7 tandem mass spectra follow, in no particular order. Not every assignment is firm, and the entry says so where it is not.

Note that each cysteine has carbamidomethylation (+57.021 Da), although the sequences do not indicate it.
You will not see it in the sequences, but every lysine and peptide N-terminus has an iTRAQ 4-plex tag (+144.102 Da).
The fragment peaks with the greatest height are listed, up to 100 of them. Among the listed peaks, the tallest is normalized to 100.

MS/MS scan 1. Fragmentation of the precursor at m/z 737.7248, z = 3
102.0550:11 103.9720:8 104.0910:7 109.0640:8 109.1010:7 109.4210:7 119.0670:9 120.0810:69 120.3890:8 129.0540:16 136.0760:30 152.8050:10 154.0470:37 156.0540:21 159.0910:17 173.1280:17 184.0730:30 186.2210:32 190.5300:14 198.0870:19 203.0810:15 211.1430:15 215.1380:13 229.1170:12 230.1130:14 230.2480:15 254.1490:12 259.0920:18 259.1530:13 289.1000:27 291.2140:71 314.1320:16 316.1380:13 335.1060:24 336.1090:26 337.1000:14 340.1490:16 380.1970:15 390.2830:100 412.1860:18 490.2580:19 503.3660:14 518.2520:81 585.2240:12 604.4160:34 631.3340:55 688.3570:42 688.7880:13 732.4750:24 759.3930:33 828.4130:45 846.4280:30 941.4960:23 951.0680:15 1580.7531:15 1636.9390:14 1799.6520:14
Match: NMQIGASLFDEEGATIVK - confident, 99%
Peak labels:
ion	m/z
Imm-E	102.0550
Imm-F	120.0810
int TI	215.1380
int GAT	230.1130
int EE	259.0920
b(1)	259.1530
y(1)	291.2140
y(2)	390.2830
a(3)	490.2580
y(3)	503.3660
b(3)	518.2520
y(4)	604.4160
b(4)	631.3340
b(5)	688.3570
y(6)	732.4750
b(6)	759.3930
b(7)-H2O	828.4130
b(7)	846.4280
b(8)-H2O	941.4960

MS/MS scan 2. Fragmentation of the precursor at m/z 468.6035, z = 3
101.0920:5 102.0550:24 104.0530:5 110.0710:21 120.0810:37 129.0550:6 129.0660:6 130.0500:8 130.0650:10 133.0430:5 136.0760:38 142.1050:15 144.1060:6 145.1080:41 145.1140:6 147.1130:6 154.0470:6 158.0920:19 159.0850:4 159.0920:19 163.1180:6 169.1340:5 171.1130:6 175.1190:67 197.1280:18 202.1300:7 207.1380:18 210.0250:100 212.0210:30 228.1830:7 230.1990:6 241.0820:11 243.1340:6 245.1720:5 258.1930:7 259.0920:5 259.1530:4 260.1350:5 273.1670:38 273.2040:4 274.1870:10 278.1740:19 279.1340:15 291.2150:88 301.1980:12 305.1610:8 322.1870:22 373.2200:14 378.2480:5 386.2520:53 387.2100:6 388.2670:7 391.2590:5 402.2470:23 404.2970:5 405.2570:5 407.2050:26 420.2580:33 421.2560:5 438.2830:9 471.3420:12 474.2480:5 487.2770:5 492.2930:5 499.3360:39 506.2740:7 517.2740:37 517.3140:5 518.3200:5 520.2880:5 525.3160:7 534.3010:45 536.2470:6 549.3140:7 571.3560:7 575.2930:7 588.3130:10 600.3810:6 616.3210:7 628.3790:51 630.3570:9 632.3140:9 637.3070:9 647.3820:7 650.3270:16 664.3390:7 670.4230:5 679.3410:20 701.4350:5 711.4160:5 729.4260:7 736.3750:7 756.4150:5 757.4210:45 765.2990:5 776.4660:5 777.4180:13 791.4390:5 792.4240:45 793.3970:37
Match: QLLEELNEK - confident, 99%
Peak labels:
ion	m/z
Imm-E	102.0550
tag ion	145.1080
a(1)	245.1720
b(1)	273.1670
y(1)-H2O	273.2040
y(1)-NH3	274.1870
y(1)	291.2150
b(2)	386.2520
y(2)-H2O	402.2470
y(2)	420.2580
a(3)	471.3420
b(3)	499.3360
y(3)-NH3	517.2740
y(3)	534.3010
a(4)	600.3810
b(4)	628.3790
y(4)-NH3	630.3570
y(4)	647.3820
a(5)	729.4260
b(5)	757.4210

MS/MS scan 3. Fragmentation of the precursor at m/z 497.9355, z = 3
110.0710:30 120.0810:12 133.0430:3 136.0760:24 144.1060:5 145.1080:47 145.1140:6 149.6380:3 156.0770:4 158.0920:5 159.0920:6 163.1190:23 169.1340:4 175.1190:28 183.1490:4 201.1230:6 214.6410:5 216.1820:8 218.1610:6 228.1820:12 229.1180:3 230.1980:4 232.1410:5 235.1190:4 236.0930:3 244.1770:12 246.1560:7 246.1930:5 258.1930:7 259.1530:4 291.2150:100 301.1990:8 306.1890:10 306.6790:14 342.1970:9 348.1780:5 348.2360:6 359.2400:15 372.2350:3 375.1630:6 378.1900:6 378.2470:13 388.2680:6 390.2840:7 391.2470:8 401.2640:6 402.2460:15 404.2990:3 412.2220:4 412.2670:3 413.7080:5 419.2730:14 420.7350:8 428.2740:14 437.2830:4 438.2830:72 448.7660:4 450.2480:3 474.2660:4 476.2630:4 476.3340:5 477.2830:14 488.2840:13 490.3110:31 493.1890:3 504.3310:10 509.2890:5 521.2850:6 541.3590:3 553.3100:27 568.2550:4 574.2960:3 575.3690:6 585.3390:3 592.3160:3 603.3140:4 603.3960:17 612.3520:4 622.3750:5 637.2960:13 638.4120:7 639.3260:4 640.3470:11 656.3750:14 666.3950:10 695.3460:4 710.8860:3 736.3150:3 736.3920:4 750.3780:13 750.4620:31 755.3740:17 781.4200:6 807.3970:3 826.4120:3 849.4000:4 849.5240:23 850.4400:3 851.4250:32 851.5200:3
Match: unassigned

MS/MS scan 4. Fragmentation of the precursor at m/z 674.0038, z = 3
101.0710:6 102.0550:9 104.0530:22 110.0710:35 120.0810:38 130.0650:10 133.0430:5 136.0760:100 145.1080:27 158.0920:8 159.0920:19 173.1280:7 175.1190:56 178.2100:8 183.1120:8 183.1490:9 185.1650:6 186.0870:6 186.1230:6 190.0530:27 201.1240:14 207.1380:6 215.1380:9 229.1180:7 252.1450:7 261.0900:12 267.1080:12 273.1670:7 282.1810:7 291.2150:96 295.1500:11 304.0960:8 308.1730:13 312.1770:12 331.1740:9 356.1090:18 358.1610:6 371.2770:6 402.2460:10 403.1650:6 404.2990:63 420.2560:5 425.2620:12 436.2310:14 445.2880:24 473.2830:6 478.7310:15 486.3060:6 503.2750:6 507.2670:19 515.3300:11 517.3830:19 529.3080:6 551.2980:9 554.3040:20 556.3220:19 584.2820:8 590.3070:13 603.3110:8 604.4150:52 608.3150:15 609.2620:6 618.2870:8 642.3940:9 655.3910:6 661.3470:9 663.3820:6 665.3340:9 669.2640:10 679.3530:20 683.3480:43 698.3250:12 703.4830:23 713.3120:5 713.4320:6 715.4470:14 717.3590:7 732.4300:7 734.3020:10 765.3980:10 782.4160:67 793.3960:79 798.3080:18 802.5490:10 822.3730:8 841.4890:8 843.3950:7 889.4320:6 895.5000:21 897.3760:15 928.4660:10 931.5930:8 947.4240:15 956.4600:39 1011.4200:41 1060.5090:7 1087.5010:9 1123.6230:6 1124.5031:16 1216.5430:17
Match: no reliable match

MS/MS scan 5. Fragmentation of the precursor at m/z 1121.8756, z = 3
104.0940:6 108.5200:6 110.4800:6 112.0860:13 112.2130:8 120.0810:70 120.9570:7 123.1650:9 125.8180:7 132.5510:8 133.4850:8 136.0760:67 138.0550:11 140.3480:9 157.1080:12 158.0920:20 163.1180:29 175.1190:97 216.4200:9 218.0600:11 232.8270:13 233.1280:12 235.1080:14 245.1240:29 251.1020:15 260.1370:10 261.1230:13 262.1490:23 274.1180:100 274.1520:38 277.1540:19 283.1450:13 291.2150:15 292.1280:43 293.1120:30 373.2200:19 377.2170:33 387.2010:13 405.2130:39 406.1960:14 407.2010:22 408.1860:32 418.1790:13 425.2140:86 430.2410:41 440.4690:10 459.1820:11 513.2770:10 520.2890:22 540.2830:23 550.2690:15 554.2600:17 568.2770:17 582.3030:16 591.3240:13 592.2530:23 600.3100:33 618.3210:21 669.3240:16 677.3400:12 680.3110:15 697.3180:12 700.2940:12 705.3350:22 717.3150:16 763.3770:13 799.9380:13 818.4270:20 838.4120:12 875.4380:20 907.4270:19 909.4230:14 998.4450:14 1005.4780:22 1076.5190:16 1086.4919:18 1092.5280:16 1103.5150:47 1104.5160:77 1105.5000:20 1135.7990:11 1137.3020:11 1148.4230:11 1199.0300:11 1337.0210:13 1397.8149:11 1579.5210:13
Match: no peptide assigned

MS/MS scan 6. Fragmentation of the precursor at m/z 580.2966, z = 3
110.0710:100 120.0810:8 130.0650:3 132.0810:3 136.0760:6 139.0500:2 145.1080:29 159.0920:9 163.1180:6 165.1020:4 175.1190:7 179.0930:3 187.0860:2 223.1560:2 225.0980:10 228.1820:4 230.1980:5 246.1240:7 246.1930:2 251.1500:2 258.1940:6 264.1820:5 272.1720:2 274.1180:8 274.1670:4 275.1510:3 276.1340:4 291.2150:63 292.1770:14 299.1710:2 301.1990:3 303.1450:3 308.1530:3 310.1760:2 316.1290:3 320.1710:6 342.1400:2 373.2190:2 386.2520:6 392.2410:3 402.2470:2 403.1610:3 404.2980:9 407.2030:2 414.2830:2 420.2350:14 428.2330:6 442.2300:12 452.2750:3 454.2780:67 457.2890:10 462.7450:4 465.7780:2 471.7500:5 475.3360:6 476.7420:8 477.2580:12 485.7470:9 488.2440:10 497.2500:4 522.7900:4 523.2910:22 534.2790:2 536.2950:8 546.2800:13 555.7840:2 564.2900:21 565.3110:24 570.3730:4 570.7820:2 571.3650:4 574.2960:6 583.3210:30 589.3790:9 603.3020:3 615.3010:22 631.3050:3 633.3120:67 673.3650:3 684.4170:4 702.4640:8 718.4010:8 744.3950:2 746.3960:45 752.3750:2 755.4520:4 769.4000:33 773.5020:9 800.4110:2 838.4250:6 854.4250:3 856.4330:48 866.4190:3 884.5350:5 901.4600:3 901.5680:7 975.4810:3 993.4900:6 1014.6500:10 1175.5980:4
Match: unknown

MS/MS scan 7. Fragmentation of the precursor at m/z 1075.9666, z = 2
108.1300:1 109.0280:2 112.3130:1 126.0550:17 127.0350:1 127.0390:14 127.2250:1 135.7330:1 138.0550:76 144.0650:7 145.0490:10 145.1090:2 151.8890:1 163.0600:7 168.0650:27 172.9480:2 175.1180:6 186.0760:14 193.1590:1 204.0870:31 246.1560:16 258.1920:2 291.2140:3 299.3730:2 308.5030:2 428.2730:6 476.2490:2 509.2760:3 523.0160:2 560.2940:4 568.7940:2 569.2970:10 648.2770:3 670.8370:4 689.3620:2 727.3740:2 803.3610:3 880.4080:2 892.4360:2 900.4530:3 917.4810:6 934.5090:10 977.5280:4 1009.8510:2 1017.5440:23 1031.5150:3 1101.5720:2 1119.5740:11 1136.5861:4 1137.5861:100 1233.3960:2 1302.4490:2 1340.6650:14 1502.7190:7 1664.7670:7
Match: no confident match

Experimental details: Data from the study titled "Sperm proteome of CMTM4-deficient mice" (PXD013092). Organism of origin: Mus musculus. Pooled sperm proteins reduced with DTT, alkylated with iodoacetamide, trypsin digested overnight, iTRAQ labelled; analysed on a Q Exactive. Sample details: material: sperm; itraq mix: Cmtm4 knockout and wild type. For digestion, trypsin was used. MS instrument: Q Exactive.